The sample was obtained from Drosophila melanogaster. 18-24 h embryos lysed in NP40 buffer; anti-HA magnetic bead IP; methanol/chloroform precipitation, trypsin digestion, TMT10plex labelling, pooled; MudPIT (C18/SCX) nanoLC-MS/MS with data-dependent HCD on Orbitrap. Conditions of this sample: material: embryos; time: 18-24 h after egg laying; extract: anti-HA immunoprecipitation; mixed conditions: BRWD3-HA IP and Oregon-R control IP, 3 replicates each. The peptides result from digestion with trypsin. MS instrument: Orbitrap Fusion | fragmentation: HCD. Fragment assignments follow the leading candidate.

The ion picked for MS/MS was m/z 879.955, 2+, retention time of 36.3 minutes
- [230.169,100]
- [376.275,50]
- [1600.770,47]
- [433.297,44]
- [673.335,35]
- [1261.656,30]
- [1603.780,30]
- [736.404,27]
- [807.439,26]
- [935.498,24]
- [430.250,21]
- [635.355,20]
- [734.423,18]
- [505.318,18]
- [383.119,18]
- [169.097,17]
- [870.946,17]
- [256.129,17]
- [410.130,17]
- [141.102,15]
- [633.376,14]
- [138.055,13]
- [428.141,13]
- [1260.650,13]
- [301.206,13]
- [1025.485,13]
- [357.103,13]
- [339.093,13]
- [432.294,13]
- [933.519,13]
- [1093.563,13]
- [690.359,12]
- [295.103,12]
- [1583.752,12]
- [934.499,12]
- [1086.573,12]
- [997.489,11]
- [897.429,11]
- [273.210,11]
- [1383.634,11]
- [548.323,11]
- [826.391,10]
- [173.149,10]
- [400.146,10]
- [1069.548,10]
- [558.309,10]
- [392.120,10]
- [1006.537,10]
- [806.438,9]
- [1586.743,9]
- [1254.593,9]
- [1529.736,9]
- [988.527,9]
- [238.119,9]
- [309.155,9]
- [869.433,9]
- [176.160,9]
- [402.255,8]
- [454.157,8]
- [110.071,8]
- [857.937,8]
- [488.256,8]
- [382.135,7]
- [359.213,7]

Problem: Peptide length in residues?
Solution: It has 11 residues.

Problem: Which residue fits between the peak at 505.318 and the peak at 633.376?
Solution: The separation is 128.058, consistent with glutamine (Q) at residue mass 128.059.

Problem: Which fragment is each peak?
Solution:
- 376.275: y1 +K[+229.1629]
- 505.318: y2 +E
- 633.376: y3 +Q
- 734.423: y4 +T
- 933.519: y6 +AQ
- 1086.573: y7 +H[+15.9949]
- 301.206: b1 +[+229.1629]-A
- 430.250: b2 +E
- 558.309: b3 +Q
- 673.335: b4 +D
- 826.391: b5 +H[+15.9949]
- 897.429: b6 +A
- 1025.485: b7 +Q
- 1254.593: b9 +TQ
- 1383.634: b10 +E
- 1069.548: y7-NH3
- 273.210: a1
- 402.255: a2
- 869.433: a6
- 997.489: a7
- 870.946: p-H2O 2+
- 110.071: imm H
- 230.169: cleaved tag

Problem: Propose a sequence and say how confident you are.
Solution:
1. [+229.1629]-AEQDH[+15.9949]AQTQEK[+229.1629]: 90%

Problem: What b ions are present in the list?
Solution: b1, b2, b3, b4, b5, b6, b7, b9 and b10.

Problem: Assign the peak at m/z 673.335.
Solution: You are looking at b4 at m/z 673.335, which corresponds to the first 4 residues (AEQD), charge 1+.

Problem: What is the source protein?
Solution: Myosin heavy chain, muscle (Mhc, P05661), residues 1770 to 1780 (shared; other genes: 1).